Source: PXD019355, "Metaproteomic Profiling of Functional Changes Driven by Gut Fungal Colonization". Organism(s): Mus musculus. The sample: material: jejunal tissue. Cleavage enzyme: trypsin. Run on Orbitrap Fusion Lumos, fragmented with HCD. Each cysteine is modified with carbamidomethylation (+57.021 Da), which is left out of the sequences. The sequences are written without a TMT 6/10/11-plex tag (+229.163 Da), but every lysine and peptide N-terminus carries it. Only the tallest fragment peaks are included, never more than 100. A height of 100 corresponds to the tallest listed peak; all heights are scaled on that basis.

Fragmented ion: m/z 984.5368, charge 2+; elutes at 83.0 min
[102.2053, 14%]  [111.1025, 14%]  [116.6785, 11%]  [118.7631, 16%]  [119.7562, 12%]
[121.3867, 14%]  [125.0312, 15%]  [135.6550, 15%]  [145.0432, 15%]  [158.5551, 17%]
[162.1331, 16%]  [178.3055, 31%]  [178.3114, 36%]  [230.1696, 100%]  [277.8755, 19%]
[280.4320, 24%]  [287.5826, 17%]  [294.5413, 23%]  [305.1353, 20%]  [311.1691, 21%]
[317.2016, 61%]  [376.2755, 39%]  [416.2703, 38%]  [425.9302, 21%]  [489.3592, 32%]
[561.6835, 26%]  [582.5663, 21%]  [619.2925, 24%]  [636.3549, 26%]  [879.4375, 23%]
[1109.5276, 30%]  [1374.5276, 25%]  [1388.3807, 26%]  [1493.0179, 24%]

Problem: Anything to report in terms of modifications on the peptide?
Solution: No, there is none to report.

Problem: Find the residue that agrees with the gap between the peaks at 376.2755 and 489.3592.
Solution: The difference is 113.0837, which corresponds to leucine or isoleucine (L/I), residue mass 113.0841.

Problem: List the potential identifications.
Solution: SVYGNETEIGEALK
Certainty: high, 99%

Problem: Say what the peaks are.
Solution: y1 = 376.2755, y2 = 489.3592, b1 = 317.2016, b2 = 416.2703, b4 = 636.3549, b6 = 879.4375, b8 = 1109.5276, cleaved tag = 230.1696

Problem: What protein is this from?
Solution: Aldo-keto reductase family 1 member A1 (Akr1a1, Q9JII6), residues 48 to 61 (not unique: other genes encoding it, 1).

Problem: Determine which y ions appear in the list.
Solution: y1 and y2.

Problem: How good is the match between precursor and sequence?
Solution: The deviation from the calculated m/z of 984.5381 is -1.4 ppm.

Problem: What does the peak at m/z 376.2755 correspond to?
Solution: m/z 376.2755 represents y1, namely the last residue (K), charge 1+.